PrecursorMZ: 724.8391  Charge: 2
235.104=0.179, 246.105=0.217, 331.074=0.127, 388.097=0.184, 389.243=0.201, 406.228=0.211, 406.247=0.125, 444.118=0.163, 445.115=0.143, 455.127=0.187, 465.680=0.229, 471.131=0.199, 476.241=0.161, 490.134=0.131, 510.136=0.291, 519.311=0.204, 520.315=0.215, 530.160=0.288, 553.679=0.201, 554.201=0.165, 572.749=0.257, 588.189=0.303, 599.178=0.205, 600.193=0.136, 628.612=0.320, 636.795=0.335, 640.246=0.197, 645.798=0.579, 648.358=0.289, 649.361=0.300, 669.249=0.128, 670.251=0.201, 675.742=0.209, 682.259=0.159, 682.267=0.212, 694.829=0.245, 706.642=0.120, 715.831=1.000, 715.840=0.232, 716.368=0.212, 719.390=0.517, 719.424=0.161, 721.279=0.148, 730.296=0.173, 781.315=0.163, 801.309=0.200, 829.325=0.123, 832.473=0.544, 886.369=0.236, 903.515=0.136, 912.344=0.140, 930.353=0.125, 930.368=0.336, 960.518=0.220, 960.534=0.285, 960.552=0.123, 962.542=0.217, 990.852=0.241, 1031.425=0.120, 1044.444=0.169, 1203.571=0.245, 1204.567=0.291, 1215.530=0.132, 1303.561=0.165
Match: TGSY(ph)GALAEITASK
Confidence in the match: 0.98
Mods: phosphorylation on Y4; Chemical formula: C59H98N15O25P; Calculated mass: 1447.6596 Da; Matched intensity: 41%; Bond coverage: 10 of 13; From protein: Protein phosphatase 1 regulatory subunit 12A (PPP1R12A, O14974); Protein positions: 443-456; Species: Homo sapiens; Neutral mass: 1447.664 Da
Ions assigned:
235.104=0.179 unassigned, 246.105=0.217 b3, 331.074=0.127 unassigned, 388.097=0.184 unassigned, 389.243=0.201 unassigned, 406.228=0.211 y4, 406.247=0.125 unassigned, 444.118=0.163 unassigned, 445.115=0.143 unassigned, 455.127=0.187 unassigned, 465.680=0.229 unassigned, 471.131=0.199 b4-H2O, 476.241=0.161 unassigned, 490.134=0.131 unassigned, 510.136=0.291 unassigned, 519.311=0.204 y5, 520.315=0.215 unassigned, 530.160=0.288 unassigned, 553.679=0.201 unassigned, 554.201=0.165 unassigned, 572.749=0.257 unassigned, 588.189=0.303 unassigned, 599.178=0.205 b6-H2O, 600.193=0.136 unassigned, 628.612=0.320 unassigned, 636.795=0.335 y12-H2O++, 640.246=0.197 unassigned, 645.798=0.579 y12++, 648.358=0.289 y6, 649.361=0.300 unassigned, 669.249=0.128 unassigned, 670.251=0.201 unassigned, 675.742=0.209 unassigned, 682.259=0.159 unassigned, 682.267=0.212 unassigned, 694.829=0.245 unassigned, 706.642=0.120 unassigned, 715.831=1.000 precursor-H2O++, 715.840=0.232 unassigned, 716.368=0.212 unassigned, 719.390=0.517 y7, 719.424=0.161 unassigned, 721.279=0.148 unassigned, 730.296=0.173 unassigned, 781.315=0.163 unassigned, 801.309=0.200 b8, 829.325=0.123 unassigned, 832.473=0.544 y8, 886.369=0.236 unassigned, 903.515=0.136 y9, 912.344=0.140 b9-H2O, 930.353=0.125 unassigned, 930.368=0.336 b9, 960.518=0.220 unassigned, 960.534=0.285 y10, 960.552=0.123 unassigned, 962.542=0.217 unassigned, 990.852=0.241 unassigned, 1031.425=0.120 unassigned, 1044.444=0.169 unassigned, 1203.571=0.245 y11, 1204.567=0.291 y11 isotope, 1215.530=0.132 b12, 1303.561=0.165 unassigned

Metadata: organism=Homo sapiens. Proteins were proteolysed with trypsin.